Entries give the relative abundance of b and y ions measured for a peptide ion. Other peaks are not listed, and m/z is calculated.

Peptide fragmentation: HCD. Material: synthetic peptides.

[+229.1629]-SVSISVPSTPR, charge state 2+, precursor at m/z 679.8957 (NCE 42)
175.119 74 y1
272.172 65 y2
317.202 95 b1
373.219 7 y3
416.271 45 b2
460.251 3 y4
503.303 82 b3
557.304 38 y5
616.387 45 b4
656.373 9 y6
703.419 100 b5
743.405 16 y7
802.487 22 b6
856.489 7 y8
943.521 16 y9
986.572 3 b8
1042.589 7 y10

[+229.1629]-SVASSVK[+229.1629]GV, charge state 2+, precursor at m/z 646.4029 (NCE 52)
317.202 100 b1
416.271 45 b2
487.308 29 b3
488.305 5 y8^2+
532.366 14 y3
574.340 26 b4
631.434 1 y4
661.372 17 b5
718.466 2 y5
760.440 2 b6
805.498 2 y6
876.535 2 y7

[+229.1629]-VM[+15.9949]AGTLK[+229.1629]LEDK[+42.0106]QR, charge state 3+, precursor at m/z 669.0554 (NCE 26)
175.119 26 y1
303.178 3 y2
329.239 29 b1
473.283 97 y3
476.274 3 b2
547.311 4 b3
588.310 8 y4
588.365 18 b7^2+
594.351 8 y7^2+
604.333 3 b4
644.907 13 b8^2+
650.893 11 y8^2+
701.417 4 y9^2+
709.428 29 b9^2+
717.353 4 y5
729.927 9 y10^2+
765.446 11 y11^2+
766.942 100 b10^2+
830.437 6 y6
838.964 18 y12^2+
851.994 12 b11^2+
916.024 16 b12^2+

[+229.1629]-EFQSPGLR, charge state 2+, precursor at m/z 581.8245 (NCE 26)
175.119 100 y1
359.213 54 b1
442.277 29 y4
506.281 19 b2
529.309 15 y5
634.340 33 b3
657.368 19 y6
721.372 93 b4
804.436 53 y7
875.446 50 b6
988.530 81 b7